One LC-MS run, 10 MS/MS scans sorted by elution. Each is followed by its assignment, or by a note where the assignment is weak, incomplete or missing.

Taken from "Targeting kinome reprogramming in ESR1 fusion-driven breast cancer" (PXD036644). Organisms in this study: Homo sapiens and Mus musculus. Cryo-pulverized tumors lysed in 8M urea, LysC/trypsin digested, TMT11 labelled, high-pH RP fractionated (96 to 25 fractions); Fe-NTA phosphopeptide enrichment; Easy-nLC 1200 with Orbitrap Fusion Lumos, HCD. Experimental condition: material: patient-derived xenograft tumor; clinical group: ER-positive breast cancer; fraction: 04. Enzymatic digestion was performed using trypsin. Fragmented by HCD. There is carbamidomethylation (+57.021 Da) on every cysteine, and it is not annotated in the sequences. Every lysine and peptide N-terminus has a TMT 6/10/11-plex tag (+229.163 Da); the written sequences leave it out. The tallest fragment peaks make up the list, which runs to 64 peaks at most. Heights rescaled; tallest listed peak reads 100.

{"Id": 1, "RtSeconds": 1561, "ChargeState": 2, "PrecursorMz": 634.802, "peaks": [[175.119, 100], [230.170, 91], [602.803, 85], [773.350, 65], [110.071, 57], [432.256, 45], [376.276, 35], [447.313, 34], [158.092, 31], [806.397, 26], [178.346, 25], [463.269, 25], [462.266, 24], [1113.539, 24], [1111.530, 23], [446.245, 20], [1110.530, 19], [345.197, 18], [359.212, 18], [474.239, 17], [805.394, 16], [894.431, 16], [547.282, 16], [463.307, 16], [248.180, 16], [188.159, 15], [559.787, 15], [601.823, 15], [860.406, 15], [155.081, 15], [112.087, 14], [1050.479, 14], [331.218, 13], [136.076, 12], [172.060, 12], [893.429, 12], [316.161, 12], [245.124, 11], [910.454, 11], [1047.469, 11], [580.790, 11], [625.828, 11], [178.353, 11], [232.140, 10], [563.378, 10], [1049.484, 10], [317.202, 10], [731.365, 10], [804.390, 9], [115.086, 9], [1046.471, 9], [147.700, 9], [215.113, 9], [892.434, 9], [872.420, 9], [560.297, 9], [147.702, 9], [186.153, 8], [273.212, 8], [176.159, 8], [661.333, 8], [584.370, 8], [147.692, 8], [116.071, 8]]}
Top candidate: DEM[+15.9949]TDVTGR
Assignment confidence: 85%
Calculated mass: 1267.5917 Da; Explained intensity: 45%
Peak labels: 112.087 immonium R-NH3, 158.092 y1-NH3, 175.119 y1, 215.113 y2-NH3, 230.170 intact tag, 232.140 y2, 316.161 y3-NH3, 317.202 a1, 345.197 b1, 432.256 y4, 446.245 a2, 474.239 b2, 547.282 y5, 602.803 precursor-CH4SO++, 731.365 y7-CH4SO, 773.350 b5-CH4SO, 860.406 y8-CH4SO, 872.420 b6-CH4SO

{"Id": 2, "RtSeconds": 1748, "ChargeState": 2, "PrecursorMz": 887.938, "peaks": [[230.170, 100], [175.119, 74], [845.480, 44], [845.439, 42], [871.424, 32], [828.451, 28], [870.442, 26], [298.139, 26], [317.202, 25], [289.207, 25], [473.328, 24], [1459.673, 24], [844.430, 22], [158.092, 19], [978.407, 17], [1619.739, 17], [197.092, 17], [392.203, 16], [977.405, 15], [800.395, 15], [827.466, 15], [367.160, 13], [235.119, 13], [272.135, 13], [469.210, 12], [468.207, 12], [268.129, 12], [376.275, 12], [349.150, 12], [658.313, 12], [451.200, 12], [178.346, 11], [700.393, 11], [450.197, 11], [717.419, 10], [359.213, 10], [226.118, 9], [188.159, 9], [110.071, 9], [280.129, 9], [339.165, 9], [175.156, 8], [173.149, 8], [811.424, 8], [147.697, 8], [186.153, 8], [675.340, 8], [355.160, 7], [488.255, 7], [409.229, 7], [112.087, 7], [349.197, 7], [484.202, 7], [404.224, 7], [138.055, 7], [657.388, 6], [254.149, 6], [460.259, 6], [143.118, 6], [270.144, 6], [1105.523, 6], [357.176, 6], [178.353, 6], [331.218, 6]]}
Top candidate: SPGAEEVQSQEQTR
Assignment confidence: 50%
Alternatives: EEMNEDHSTPK [20%]
The evidence is split between these peptides.
Peak labels (best match): 112.087 immonium R-NH3, 158.092 y1-NH3, 175.119 y1, 230.170 intact tag, 289.207 a1, 317.202 b1, 404.224 y3, 800.395 b6

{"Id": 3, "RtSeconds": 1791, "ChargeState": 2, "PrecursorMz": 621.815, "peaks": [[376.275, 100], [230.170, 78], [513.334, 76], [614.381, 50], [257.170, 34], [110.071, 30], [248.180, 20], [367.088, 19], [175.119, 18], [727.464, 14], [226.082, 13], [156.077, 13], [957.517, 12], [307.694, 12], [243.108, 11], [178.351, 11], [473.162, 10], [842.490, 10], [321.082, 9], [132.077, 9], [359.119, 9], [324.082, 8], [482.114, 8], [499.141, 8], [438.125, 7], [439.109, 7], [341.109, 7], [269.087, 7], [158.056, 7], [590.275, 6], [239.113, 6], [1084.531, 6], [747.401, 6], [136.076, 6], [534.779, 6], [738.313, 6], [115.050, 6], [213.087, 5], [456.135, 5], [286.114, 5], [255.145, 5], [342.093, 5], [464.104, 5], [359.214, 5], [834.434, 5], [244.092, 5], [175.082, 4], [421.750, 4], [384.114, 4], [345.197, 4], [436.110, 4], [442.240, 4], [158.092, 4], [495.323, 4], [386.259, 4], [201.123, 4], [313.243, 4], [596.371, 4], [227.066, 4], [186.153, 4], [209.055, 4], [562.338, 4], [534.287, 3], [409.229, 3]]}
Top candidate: unknown

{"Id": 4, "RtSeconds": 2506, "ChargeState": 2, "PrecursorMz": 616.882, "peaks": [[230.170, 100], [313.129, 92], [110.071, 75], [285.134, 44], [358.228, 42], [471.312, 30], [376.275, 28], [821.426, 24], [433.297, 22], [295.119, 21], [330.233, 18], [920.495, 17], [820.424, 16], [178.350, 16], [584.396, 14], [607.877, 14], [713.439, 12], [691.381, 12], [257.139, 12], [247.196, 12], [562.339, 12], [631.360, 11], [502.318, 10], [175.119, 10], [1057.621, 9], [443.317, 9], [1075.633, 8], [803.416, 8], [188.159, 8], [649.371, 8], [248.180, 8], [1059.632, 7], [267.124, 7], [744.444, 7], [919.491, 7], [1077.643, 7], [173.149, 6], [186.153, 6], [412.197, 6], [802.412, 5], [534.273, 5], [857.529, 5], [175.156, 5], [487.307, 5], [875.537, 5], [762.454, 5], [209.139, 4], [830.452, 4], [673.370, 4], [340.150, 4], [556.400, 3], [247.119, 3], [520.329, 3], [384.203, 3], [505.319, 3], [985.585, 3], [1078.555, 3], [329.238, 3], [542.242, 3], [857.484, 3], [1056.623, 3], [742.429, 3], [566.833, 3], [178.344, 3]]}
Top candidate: QILSEGK
Assignment confidence: 85%
Calculated mass: 1231.7542 Da; Explained intensity: 38%
Peak labels: 230.170 intact tag, 330.233 a1, 358.228 b1, 376.275 y1, 433.297 y2, 443.317 a2, 471.312 b2, 556.400 a3, 562.339 y3, 584.396 b3, 607.877 precursor-H2O++, 631.360 y4-H2O, 649.371 y4, 744.444 y5-H2O, 762.454 y5, 857.484 b6, 857.529 y6-H2O, 875.537 y6

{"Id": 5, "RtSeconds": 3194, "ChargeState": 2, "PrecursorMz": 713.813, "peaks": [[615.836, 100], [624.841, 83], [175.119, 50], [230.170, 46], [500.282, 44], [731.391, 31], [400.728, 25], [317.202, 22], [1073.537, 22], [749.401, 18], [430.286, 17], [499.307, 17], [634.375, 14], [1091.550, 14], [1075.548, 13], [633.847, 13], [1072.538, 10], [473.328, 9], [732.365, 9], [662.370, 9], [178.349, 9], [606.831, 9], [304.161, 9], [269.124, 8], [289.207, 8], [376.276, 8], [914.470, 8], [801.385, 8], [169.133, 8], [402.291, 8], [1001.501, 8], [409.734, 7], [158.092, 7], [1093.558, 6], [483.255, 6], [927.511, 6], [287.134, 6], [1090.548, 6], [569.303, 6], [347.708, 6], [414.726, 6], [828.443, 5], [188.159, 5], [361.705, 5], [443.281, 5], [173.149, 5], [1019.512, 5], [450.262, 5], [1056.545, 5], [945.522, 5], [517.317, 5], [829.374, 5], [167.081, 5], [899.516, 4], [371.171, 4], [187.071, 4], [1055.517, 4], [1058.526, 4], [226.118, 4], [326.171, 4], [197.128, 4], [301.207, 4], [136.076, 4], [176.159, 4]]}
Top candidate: not identified

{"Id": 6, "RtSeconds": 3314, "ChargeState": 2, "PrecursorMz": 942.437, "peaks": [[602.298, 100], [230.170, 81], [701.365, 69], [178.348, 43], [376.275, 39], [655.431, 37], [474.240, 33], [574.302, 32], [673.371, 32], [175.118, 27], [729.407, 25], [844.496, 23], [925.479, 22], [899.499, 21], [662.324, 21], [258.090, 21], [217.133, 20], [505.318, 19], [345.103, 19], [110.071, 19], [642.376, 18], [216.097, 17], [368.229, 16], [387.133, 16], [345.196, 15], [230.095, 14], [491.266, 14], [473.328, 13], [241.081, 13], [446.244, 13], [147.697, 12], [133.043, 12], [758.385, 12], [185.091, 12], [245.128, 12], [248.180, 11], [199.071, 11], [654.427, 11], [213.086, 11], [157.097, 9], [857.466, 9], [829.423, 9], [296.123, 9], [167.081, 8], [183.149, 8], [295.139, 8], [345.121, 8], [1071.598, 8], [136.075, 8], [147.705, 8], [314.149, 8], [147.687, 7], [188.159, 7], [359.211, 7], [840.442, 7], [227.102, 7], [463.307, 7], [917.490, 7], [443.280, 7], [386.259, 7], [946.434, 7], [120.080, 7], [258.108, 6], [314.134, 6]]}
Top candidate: no reliable match

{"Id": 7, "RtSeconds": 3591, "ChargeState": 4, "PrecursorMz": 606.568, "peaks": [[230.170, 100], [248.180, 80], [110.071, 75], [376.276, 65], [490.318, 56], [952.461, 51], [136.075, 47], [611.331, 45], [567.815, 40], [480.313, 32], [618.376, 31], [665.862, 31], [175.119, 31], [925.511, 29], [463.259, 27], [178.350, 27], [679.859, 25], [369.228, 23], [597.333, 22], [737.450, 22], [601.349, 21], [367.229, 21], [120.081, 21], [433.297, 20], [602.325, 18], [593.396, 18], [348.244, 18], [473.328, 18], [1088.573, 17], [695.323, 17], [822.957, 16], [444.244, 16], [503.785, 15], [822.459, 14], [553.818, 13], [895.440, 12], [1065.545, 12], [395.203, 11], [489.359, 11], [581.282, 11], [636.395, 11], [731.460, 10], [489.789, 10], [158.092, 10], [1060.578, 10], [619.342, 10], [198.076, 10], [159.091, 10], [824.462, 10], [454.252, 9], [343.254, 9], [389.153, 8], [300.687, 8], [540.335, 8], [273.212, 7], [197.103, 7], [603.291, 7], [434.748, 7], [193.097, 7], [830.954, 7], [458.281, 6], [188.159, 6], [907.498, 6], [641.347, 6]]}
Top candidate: unidentified

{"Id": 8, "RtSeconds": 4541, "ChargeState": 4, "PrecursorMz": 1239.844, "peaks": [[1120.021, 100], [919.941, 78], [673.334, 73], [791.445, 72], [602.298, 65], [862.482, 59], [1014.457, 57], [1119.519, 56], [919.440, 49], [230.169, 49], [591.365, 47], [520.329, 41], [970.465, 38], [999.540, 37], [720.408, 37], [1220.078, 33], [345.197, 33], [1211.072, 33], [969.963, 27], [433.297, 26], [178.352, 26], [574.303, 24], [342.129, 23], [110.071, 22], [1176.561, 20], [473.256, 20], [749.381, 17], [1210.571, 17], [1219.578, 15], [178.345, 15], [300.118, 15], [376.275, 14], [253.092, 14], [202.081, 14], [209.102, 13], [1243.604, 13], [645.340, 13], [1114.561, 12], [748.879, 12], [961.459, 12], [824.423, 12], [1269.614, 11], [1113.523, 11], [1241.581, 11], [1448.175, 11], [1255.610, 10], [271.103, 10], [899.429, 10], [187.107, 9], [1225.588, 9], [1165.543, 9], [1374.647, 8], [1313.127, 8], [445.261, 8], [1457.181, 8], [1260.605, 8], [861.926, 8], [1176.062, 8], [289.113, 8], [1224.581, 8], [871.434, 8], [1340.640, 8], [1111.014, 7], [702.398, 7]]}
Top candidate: unassigned

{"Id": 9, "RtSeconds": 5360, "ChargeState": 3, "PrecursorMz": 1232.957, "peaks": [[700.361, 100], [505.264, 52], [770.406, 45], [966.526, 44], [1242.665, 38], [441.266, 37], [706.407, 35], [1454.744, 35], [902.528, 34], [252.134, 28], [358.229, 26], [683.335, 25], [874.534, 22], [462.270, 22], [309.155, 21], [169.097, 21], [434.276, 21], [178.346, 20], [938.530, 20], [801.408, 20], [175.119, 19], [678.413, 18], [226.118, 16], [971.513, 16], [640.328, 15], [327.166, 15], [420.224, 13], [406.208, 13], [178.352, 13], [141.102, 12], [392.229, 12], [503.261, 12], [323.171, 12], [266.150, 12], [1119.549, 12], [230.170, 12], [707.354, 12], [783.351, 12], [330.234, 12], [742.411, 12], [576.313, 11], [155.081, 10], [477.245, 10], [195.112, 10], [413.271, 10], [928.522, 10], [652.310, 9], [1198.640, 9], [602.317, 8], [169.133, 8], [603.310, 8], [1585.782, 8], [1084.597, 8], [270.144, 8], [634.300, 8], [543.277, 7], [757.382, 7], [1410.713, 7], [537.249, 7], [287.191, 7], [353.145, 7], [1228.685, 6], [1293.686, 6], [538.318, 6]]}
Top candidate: GAM[+15.9949]PPAPVPAGTPAPPGPATMMPDGTLGLTPPTTER
Assignment confidence: 90%
Calculated mass: 3695.8564 Da; Explained intensity: 72%
Peak labels: 141.102 internal-PA-CO, 155.081 internal-PG, 169.097 internal-PA, 175.119 y1, 195.112 internal-PP, 226.118 internal-PAG, 230.170 intact tag, 252.134 internal-PPG, 266.150 internal-PPA, 270.144 internal-TPA, 287.191 b1, 323.171 internal-APPG, 327.166 internal-PAGT, 330.234 a2, 358.229 b2, 420.224 internal-PAPPG, 441.266 b3-CH4SO, 462.270 internal-PPAPV, 505.264 b3, 538.318 b4-CH4SO, 602.317 b4, 603.310 y5, 683.335 y6-NH3, 700.361 y6, 706.407 b6-CH4SO, 742.411 a6, 770.406 b6, 801.408 y7, 902.528 b8-CH4SO, 938.530 a8, 966.526 b8, 971.513 y9, 1084.597 y10, 1228.685 b12-CH4SO, 1242.665 y12, 1454.744 y14, 1585.782 y15

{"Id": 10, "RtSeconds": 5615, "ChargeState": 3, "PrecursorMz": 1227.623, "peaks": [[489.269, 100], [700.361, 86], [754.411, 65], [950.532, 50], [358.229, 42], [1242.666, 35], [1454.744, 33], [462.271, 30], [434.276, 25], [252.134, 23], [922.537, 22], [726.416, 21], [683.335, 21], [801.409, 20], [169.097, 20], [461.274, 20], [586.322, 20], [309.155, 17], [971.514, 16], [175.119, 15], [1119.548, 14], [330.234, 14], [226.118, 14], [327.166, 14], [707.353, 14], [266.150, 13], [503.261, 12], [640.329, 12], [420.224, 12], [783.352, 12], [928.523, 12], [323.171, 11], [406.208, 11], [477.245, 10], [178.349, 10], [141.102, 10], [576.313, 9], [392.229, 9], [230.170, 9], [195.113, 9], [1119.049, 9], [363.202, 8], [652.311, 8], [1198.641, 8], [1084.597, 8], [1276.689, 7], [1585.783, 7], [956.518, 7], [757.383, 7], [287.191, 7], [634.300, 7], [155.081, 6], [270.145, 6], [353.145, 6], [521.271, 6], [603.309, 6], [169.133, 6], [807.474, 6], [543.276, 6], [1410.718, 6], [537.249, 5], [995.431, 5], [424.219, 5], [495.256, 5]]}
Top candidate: GAMPPAPVPAGTPAPPGPATMMPDGTLGLTPPTTER
Assignment confidence: 90%
Calculated mass: 3679.8615 Da; Explained intensity: 79%
Peak labels: 141.102 internal-PA-CO, 155.081 internal-PG, 169.097 internal-PA, 175.119 y1, 195.113 internal-PP, 226.118 internal-PAG, 230.170 intact tag, 252.134 internal-PPG, 266.150 internal-PPA, 270.145 internal-TPA, 287.191 b1, 323.171 internal-APPG, 327.166 internal-PAGT, 330.234 a2, 358.229 b2, 363.202 internal-PPAP, 420.224 internal-PAPPG, 424.219 internal-PAGTP, 461.274 a3, 462.271 internal-PPAPV, 489.269 b3, 495.256 internal-PAGTPA, 521.271 internal-PPGPAT, 586.322 b4, 603.309 y5, 683.335 y6-NH3, 700.361 y6, 726.416 a6, 754.411 b6, 801.409 y7, 922.537 a8, 950.532 b8, 971.514 y9, 1084.597 y10, 1119.049 y22++, 1119.548 y22++ M+1, 1242.666 y12, 1276.689 b12, 1454.744 y14, 1585.783 y15